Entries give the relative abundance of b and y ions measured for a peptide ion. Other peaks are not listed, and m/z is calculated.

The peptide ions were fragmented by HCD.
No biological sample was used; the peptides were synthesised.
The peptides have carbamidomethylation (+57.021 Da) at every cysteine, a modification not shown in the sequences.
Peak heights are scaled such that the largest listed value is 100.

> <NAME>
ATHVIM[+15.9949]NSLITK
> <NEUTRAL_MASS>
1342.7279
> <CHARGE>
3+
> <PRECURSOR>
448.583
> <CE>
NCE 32
|m/z (Th)|Int.|assignment|
|:---|:---|:---|
|147.113|37|y1|
|173.092|6|b2|
|248.160|100|y2|
|261.655|2|b5^2|
|310.151|46|b3|
|335.173|5|b6^2|
|361.245|48|y3|
|392.195|2|b7^2|
|409.219|59|b4|
|435.711|5|b8^2|
|474.329|33|y4|
|522.303|41|b5|
|561.361|18|y5|
|669.339|17|b6|
|675.404|17|y6|
|783.382|5|b7|
|822.439|2|y7|
|870.414|3|b8|
$$$$

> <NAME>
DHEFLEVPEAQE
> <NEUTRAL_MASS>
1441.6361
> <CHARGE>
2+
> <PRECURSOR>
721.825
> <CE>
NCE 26
|m/z (Th)|Int.|assignment|
|:---|:---|:---|
|148.060|4|y1|
|253.093|4|b2|
|276.119|17|y2|
|347.156|10|y3|
|382.136|8|b3|
|435.703|1|b7^2|
|484.230|2|b8^2|
|529.204|11|b4|
|548.751|4|b9^2|
|573.251|81|y5|
|584.269|3|b10^2|
|642.288|14|b5|
|648.299|1|b11^2|
|672.320|8|y6|
|771.331|49|b6|
|870.399|100|b7|
|967.452|1|b8|
|1096.495|8|b9|
|1167.532|7|b10|
|1295.590|1|b11|
$$$$

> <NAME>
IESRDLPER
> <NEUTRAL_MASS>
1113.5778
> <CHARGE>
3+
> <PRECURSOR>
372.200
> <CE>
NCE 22
|m/z (Th)|Int.|assignment|
|:---|:---|:---|
|175.119|3|y1|
|201.111|3|y3^2|
|243.134|4|b2|
|301.151|2|b5^2|
|401.214|8|y3|
|436.733|49|y7^2|
|501.254|100|y8^2|
|514.298|2|y4|
|601.294|3|b5|
|714.378|1|b6|
$$$$

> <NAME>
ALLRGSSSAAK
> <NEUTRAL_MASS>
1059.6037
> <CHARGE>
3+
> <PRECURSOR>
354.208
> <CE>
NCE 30
|m/z (Th)|Int.|assignment|
|:---|:---|:---|
|147.113|39|y1|
|185.128|10|b2|
|218.150|22|y2|
|289.187|5|y3|
|376.219|3|y4|
|382.206|7|y8^2|
|438.749|100|y9^2|
|463.251|2|y5|
|495.291|28|y10^2|
|607.305|5|y7|
|772.431|11|b8|
|843.468|11|b9|
$$$$

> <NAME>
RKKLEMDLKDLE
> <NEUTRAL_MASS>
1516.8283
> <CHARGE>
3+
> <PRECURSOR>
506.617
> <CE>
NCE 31
|m/z (Th)|Int.|assignment|
|:---|:---|:---|
|148.060|63|y1|
|207.153|6|b3^2|
|261.145|27|y2|
|263.695|18|b4^2|
|285.203|6|b2|
|328.216|41|b5^2|
|393.736|35|b6^2|
|413.298|16|b3|
|432.213|4|y7^2|
|451.250|45|b7^2|
|504.266|16|y4|
|507.792|41|b8^2|
|526.382|12|b4|
|571.839|43|b9^2|
|617.350|20|y5|
|629.353|100|b10^2|
|655.425|12|b5|
|681.371|33|y11^2|
|685.895|47|b11^2|
|732.377|22|y6|
|786.465|6|b6|
|863.418|16|y7|
|901.492|10|b7|
|992.461|4|y8|
|1014.576|10|b8|
$$$$

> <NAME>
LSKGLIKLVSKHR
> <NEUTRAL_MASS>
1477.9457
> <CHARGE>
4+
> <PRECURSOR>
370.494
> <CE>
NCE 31
|m/z (Th)|Int.|assignment|
|:---|:---|:---|
|156.593|13|y2^2|
|175.119|34|y1|
|201.123|6|b2|
|220.640|2|y3^2|
|264.156|11|y4^2|
|289.856|2|y7^3|
|312.178|36|y2|
|313.690|13|y5^2|
|327.550|3|y8^3|
|329.218|5|b3|
|370.232|19|y6^2|
|384.252|3|y10^3|
|386.240|7|b4|
|426.950|23|y11^3|
|434.280|39|y7^2|
|440.273|19|y3|
|455.961|48|y12^3|
|490.822|17|y8^2|
|499.324|18|b5|
|527.305|78|y4|
|547.364|7|y9^2|
|575.875|100|y10^2|
|612.408|5|b6|
|626.373|56|y5|
|639.922|2|y11^2|
|739.457|40|y6|
|867.552|14|y7|
|980.636|2|y8|
$$$$

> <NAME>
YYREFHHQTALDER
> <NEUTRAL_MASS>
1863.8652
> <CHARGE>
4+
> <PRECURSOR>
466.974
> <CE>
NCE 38
|m/z (Th)|Int.|assignment|
|:---|:---|:---|
|175.119|32|y1|
|266.640|1|y4^2|
|304.162|100|y2|
|345.159|2|b7^3|
|387.846|2|b8^3|
|419.188|50|y3|
|421.528|1|b9^3|
|448.706|5|b6^2|
|483.235|4|b3|
|517.236|22|b7^2|
|532.273|29|y4|
|581.265|20|b8^2|
|603.310|12|y5|
|612.278|7|b4|
|631.789|4|b9^2|
|667.307|3|b10^2|
|704.357|6|y6|
|759.346|5|b5|
|832.416|2|y7|
|896.405|46|b6|
|1033.464|6|b7|
$$$$

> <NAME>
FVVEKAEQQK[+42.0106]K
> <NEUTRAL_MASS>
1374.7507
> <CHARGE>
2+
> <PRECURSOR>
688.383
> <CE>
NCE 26
|m/z (Th)|Int.|assignment|
|:---|:---|:---|
|147.113|11|y1|
|247.144|48|b2|
|317.218|15|y2|
|346.213|16|b3|
|445.277|8|y3|
|451.259|10|y7^2|
|475.255|13|b4|
|515.780|16|y8^2|
|565.314|100|y9^2|
|573.336|14|y4|
|603.350|5|b5|
|614.848|16|y10^2|
|615.330|10|b10^2|
|674.387|12|b6|
|702.378|20|y5|
|773.415|60|y6|
|803.430|11|b7|
|901.510|33|y7|
|931.488|7|b8|
|1030.553|38|y8|
|1059.547|6|b9|
|1129.621|38|y9|
|1229.652|10|b10|
$$$$